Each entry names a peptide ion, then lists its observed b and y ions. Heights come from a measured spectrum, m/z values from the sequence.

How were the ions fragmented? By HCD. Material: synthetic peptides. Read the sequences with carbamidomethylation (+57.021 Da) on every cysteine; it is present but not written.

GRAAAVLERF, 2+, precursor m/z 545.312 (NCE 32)
mz 166.086, y 270, ion y1
mz 214.130, y 390, ion b2
mz 285.167, y 90, ion b3
mz 320.200, y 50, ion b7++
mz 322.187, y 520, ion y2
mz 356.204, y 30, ion b4
mz 384.722, y 30, ion b8++
mz 427.241, y 130, ion b5
mz 451.230, y 130, ion y3
mz 462.772, y 810, ion b9++
mz 516.801, y 90, ion y9++
mz 526.310, y 660, ion b6
mz 564.314, y 370, ion y4
mz 639.394, y 650, ion b7
mz 663.382, y 400, ion y5
mz 734.420, y 510, ion y6
mz 768.436, y 860, ion b8
mz 805.457, y 460, ion y7
mz 876.494, y 1000, ion y8

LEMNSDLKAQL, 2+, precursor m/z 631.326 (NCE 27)
mz 132.102, y 80, ion y1
mz 243.134, y 1000, ion b2
mz 260.160, y 70, ion y2
mz 331.198, y 50, ion y3
mz 374.174, y 70, ion b3
mz 459.293, y 150, ion y4
mz 488.217, y 50, ion b4
mz 501.750, y 80, ion b9++
mz 510.263, y 200, ion y9++
mz 565.779, y 70, ion b10++
mz 572.377, y 150, ion y5
mz 574.784, y 40, ion y10++
mz 575.249, y 30, ion b5
mz 687.404, y 140, ion y6
mz 690.276, y 70, ion b6
mz 774.436, y 310, ion y7
mz 803.360, y 60, ion b7
mz 888.479, y 410, ion y8
mz 931.455, y 20, ion b8
mz 1002.492, y 220, ion b9
mz 1019.519, y 650, ion y9
mz 1130.551, y 90, ion b10
mz 1148.562, y 90, ion y10

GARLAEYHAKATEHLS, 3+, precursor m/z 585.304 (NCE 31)
mz 110.071, y 640, ion imm. H
mz 219.134, y 320, ion y2
mz 356.193, y 160, ion y3
mz 428.730, y 40, ion y8++
mz 449.730, y 720, ion b8++
mz 485.249, y 400, ion b9++
mz 497.259, y 200, ion y9++
mz 549.296, y 240, ion b10++
mz 578.791, y 200, ion y10++
mz 584.815, y 120, ion b11++
mz 598.331, y 600, ion b6
mz 657.320, y 160, ion y6
mz 699.860, y 240, ion b13++
mz 761.394, y 520, ion b7
mz 768.389, y 1000, ion b14++
mz 785.415, y 200, ion y7
mz 856.452, y 160, ion y8
mz 898.453, y 120, ion b8

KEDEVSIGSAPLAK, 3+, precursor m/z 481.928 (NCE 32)
mz 147.113, y 170, ion y1
mz 214.647, y 40, ion y4++
mz 218.150, y 140, ion y2
mz 250.166, y 20, ion y5++
mz 258.145, y 70, ion b2
mz 293.682, y 10, ion y6++
mz 331.234, y 20, ion y3
mz 344.661, y 50, ion b6++
mz 373.172, y 30, ion b3
mz 401.203, y 20, ion b7++
mz 428.287, y 530, ion y4
mz 429.714, y 20, ion b8++
mz 499.324, y 120, ion y5
mz 502.214, y 180, ion b4
mz 586.356, y 170, ion y6
mz 601.283, y 180, ion b5
mz 643.377, y 1000, ion y7
mz 658.341, y 10, ion y13++
mz 688.315, y 400, ion b6
mz 756.461, y 70, ion y8
mz 801.399, y 40, ion b7
mz 843.493, y 40, ion y9
mz 858.420, y 40, ion b8

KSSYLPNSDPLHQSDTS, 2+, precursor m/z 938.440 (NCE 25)
mz 466.230, y 111, ion b4
mz 537.215, y 222, ion y5
mz 579.314, y 1000, ion b5
mz 670.336, y 111, ion b12++
mz 674.274, y 333, ion y6
mz 734.365, y 556, ion b13++
mz 777.881, y 222, ion b14++
mz 835.394, y 667, ion b15++
mz 877.441, y 111, ion b8
mz 884.411, y 889, ion y8
mz 885.918, y 444, ion b16++
mz 992.468, y 778, ion b9
mz 1202.605, y 111, ion b11
mz 1297.566, y 667, ion y12